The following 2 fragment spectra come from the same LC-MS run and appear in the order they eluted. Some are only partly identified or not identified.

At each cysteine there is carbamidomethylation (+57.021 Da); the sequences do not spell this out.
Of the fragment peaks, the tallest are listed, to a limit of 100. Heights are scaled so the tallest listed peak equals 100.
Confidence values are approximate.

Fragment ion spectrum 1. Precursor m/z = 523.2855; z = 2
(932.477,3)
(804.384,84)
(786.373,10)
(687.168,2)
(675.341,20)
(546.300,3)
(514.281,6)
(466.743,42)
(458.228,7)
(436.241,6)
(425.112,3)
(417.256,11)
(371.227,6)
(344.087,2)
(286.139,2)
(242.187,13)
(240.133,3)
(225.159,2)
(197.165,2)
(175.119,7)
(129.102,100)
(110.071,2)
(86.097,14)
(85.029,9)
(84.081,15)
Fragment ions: 175.119 = y1 +R | 417.256 = y2 +K[+114.0429] | 546.300 = y3 +E | 675.341 = y4 +E | 804.384 = y5 +E | 932.477 = y6 +K | 466.743 = y6++ | 242.187 = b2 +LK | 371.227 = b3 +E | 786.373 = y5-H2O | 458.228 = y6-NH3++ | 225.159 = b2-NH3 | 514.281 = precursor-H2O++ | 84.081 = imm. K-NH3 | 86.097 = imm. L/I
Proposed sequence: LKEEEK[+114.0429]R [98%]
Error: +0.1 ppm | Measured neutral mass: 1044.556 Da | Residues whose order the peaks leave open: none

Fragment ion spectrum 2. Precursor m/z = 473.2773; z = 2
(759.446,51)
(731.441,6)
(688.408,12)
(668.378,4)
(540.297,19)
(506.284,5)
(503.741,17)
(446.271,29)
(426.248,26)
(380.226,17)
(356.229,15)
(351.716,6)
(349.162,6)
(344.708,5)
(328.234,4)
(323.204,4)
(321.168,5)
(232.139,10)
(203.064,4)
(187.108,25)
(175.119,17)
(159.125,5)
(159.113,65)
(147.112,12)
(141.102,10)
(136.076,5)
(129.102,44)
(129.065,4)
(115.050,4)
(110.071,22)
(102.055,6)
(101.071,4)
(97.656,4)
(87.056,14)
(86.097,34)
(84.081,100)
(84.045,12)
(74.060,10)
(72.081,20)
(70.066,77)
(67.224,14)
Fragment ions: 175.119 = y1 +R | 232.139 = y2 +G | 446.271 = y4 +TL | 688.408 = y5 +K[+114.0429] | 344.708 = y5++ | 759.446 = y6 +A | 380.226 = y6++ | 187.108 = b2 +SV | 159.113 = a2 | 72.081 = imm. V | 74.060 = imm. T | 86.097 = imm. L/I
Proposed sequence: SVAK[+114.0429]TLGR [80%]
Measured neutral mass: 944.540 Da

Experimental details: The sample is from Mus musculus. The study profiles protein ubiquitination in mouse macrophages polarized by different stimuli. Macrophages treated with PBS (control), LPS (pro-inflammatory) or IL-4 (alternative stimulation) were subjected to ubiquitin-remnant (K-ε-GG) peptide enrichment and label-free LC-MS/MS, one run per condition. Peptides were produced with trypsin as the protease. Mass spectrometer Q Exactive, fragmentation HCD.